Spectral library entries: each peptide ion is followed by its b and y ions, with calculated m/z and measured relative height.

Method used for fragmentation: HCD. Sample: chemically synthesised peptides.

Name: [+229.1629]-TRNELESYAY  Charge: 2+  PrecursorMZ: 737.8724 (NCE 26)
```text
1. 182.08;80 [y1]
2. 253.12;100 [y2]
3. 416.18;20 [y3]
4. 422.25;20 [b5^2]
5. 486.77;180 [b6^2]
6. 503.21;10 [y4]
7. 530.29;210 [b7^2]
8. 611.82;609 [b8^2]
9. 647.34;999 [b9^2]
10. 730.40;40 [b4]
11. 843.49;30 [b5]
12. 972.53;80 [b6]
13. 1059.56;100 [b7]
14. 1222.63;120 [b8]
15. 1293.66;70 [b9]
```

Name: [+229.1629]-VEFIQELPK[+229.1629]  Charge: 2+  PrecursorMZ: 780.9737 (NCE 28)
```text
1. 329.24;290 [b1]
2. 376.28;160 [y1]
3. 458.28;290 [b2]
4. 473.33;999 [y2]
5. 586.41;270 [y3]
6. 605.35;260 [b3]
7. 715.46;160 [y4]
8. 718.43;290 [b4]
9. 843.51;220 [y5]
10. 846.49;140 [b5]
11. 956.60;100 [y6]
12. 975.53;290 [b6]
13. 1088.62;320 [b7]
14. 1103.67;80 [y7]
15. 1232.71;70 [y8]
```

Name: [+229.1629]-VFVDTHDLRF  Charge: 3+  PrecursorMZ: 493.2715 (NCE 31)
```text
1. 166.09;30 [y1]
2. 322.19;20 [y2]
3. 329.24;140 [b1]
4. 344.18;370 [y5^2]
5. 394.71;390 [y6^2]
6. 435.27;370 [y3]
7. 452.22;30 [y7^2]
8. 464.76;30 [b6^2]
9. 476.31;380 [b2]
10. 501.75;10 [y8^2]
11. 522.27;100 [b7^2]
12. 550.30;569 [y4]
13. 575.29;20 [y9^2]
14. 575.38;170 [b3]
15. 578.81;10 [b8^2]
16. 687.36;190 [y5]
17. 690.40;999 [b4]
18. 788.40;90 [y6]
19. 791.45;220 [b5]
20. 903.43;100 [y7]
21. 1002.50;20 [y8]
22. 1149.57;20 [y9]
```